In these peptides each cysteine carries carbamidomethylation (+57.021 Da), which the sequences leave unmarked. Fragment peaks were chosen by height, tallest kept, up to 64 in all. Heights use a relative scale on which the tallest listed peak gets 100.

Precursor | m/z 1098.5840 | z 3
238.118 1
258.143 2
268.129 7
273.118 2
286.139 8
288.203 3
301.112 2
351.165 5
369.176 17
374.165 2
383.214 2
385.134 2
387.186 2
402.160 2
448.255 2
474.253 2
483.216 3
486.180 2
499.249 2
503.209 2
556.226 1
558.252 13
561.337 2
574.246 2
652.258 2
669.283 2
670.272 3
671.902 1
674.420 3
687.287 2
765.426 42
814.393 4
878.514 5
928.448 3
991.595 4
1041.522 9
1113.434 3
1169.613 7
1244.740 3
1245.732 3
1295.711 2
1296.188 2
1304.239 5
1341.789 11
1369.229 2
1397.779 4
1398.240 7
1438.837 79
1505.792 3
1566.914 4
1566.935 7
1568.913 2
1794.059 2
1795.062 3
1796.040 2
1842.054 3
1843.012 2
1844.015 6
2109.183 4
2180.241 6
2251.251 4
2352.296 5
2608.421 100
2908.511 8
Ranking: {"[+42.0106]-AATTNGEPSATAASLDNIKPPPGVIIPPPGEIR": 0.99}
Chemical formula: C145H237N39O48
Monoisotopic mass: 3292.7303 Da
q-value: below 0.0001
From protein: SURP motif domain-containing protein (SMACR_06804, A0A8S8ZI77)
Position in protein: 2-34
Residues the ladder does not order: A1-T3, N5-G6, P8-A10, S14-D16, N17-I18, P22-V24, P27-E31, I32-R33
Labelled peaks: 258.14 [a3] | 268.13 [b3-H2O] | 273.12 [TNG internal] | 286.14 [b3] | 288.20 [y2] | 301.11 [NGE internal] | 369.18 [b4-H2O] | 374.17 [TTNG internal] | 383.21 [y7 2+] | 387.19 [b4] | 402.16 [TNGE internal] | 448.26 [PPPGV internal] | 483.22 [b5-H2O] | 499.25 [PSATAA internal] | 558.25 [b6] | 561.34 [PPPGVI internal] | 669.28 [b7-H2O] | 670.27 [b7-NH3] | 687.29 [b7] | 765.43 [y7] | 878.51 [y8] | 928.45 [b19 2+] | 991.60 [y9] | 1244.74 [y12] | 1295.71 [y26-NH3 2+] | 1304.24 [y26 2+] | 1341.79 [y13] | 1438.84 [y14] | 1566.94 [y15] | 1794.06 [y17] | 1795.06 [y17 isotope] | 2109.18 [y20] | 2180.24 [y21] | 2251.25 [y22] | 2352.30 [y23]

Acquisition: Source organism: Sordaria macrospora. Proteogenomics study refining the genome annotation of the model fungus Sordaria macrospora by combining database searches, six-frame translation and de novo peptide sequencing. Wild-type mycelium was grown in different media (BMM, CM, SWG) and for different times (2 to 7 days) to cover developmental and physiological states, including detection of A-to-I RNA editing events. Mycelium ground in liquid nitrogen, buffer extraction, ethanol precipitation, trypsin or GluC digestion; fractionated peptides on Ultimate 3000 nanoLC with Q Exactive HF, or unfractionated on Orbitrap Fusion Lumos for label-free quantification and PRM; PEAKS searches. Recorded for this sample: strain: R19027 (wild type); genotype: wild type; genome: PRJNA391581; material: mycelium; time: 7 days; medium: BMM liquid medium; method: trypsin digestion, pH 8. Proteins were subjected to digestion with trypsin.